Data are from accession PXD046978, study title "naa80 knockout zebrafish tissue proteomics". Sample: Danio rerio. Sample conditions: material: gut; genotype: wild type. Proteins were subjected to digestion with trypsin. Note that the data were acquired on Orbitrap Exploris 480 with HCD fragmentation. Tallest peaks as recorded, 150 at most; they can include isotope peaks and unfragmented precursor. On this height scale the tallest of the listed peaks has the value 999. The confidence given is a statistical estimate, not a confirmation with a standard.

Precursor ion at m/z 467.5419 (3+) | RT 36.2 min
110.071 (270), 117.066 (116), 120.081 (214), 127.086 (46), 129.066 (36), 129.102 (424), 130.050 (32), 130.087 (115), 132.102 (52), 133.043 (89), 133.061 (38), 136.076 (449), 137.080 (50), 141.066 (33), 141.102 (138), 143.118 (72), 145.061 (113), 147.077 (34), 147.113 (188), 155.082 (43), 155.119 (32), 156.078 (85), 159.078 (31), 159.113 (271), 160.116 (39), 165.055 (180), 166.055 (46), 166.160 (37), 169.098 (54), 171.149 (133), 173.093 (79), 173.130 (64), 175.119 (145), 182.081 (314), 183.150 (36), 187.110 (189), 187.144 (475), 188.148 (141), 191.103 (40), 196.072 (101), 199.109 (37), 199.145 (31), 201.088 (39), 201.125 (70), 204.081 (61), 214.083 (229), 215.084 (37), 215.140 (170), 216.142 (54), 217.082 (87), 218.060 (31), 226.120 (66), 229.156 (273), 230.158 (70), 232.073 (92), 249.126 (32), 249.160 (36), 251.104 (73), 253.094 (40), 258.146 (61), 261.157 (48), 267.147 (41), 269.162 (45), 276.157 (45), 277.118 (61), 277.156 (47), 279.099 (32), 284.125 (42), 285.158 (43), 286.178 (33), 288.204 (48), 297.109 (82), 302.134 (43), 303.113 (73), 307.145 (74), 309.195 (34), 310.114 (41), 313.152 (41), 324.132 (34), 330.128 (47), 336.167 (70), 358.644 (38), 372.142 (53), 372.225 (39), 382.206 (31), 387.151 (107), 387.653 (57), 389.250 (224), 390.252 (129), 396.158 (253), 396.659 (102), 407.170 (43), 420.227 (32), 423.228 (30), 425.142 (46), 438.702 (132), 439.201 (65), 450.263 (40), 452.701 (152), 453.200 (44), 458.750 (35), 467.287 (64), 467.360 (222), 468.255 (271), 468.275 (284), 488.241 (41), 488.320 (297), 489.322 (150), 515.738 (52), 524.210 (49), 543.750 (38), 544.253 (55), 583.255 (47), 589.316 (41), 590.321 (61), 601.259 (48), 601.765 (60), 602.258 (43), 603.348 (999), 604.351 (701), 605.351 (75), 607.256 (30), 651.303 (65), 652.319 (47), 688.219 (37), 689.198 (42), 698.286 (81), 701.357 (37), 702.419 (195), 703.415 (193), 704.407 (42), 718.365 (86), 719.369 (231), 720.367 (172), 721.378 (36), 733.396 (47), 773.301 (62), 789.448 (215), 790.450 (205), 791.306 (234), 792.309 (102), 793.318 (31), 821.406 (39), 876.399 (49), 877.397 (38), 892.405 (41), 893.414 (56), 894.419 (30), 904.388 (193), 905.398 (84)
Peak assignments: 110.07 -> imm. H, 136.08 -> imm. Y, 137.08 -> imm. Y+i, 182.08 -> y1, 253.09 -> b2, 258.15 -> internal SGL, 279.10 -> y2-H2O, 297.11 -> y2, 324.13 -> b5²⁺, 358.64 -> b6-H2O²⁺, 372.14 -> b3-H2O, 387.15 -> b7-H2O²⁺, 387.65 -> b7-H2O²⁺+i, 396.16 -> b7²⁺, 396.66 -> b7²⁺+i, 452.70 -> b8²⁺, 453.20 -> b8²⁺+i, 543.75 -> b10-H2O²⁺, 773.30 -> b7-H2O, 791.31 -> b7, 792.31 -> b7+i, 793.32 -> b7+2i, 876.40 -> a8, 877.40 -> a8+i, 904.39 -> b8, 905.40 -> b8+i
Rank 1: HDHQESGLVTDY - more likely than not
Neutral mass: 1399.604 Da